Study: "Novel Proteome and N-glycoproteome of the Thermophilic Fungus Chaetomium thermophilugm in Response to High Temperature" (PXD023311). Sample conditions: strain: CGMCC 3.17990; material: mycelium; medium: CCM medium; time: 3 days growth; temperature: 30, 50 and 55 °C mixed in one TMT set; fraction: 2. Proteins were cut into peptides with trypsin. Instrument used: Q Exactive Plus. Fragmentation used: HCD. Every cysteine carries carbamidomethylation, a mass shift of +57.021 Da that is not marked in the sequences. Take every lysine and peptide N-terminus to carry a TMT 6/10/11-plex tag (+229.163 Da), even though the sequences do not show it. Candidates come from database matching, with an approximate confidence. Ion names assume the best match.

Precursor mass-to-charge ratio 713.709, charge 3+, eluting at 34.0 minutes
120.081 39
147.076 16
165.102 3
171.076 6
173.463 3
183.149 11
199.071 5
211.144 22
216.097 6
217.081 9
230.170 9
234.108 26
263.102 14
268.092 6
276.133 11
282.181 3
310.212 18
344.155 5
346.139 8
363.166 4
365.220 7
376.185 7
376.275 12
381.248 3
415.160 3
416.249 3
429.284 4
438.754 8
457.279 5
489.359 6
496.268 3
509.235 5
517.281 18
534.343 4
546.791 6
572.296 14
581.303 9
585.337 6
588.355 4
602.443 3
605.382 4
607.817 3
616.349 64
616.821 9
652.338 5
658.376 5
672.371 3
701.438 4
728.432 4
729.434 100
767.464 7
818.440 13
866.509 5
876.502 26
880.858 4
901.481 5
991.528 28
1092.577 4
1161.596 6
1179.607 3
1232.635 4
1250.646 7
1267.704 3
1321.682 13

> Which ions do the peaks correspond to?
147.076 y1 +Q, 234.108 y2 +S, 509.235 y4 +FQ, 818.440 y7 +PLV, 517.281 b3 +TGE, 616.349 b4 +V, 729.434 b5 +L, 876.502 b6 +F, 991.528 b7 +D, 1092.577 b8 +T, 1179.607 b9 +S, 1250.646 b10 +A, 1321.682 b11 +A, 216.097 y2-H2O, 217.081 y2-NH3, 344.155 y3-H2O, 1161.596 b9-H2O, 1232.635 b10-H2O, 588.355 a4, 701.438 a5, 183.149 internal-PL-CO, 211.144 internal-PL, 263.102 internal-FD, 276.133 internal-FQ, 282.181 internal-APL, 310.212 internal-PLV, 363.166 internal-FQS, 376.185 internal-LFD, 381.248 internal-APLV, 457.279 internal-PLVF, 585.337 internal-PLVFQ, 672.371 internal-PLVFQS, 120.081 immonium F, 230.170 tag ion

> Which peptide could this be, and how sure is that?
TGEVLFDTSAAPLVFQSQ 0.99

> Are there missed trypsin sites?
Zero.

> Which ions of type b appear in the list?
b3, b4, b5, b6, b7, b8, b9, b10 and b11.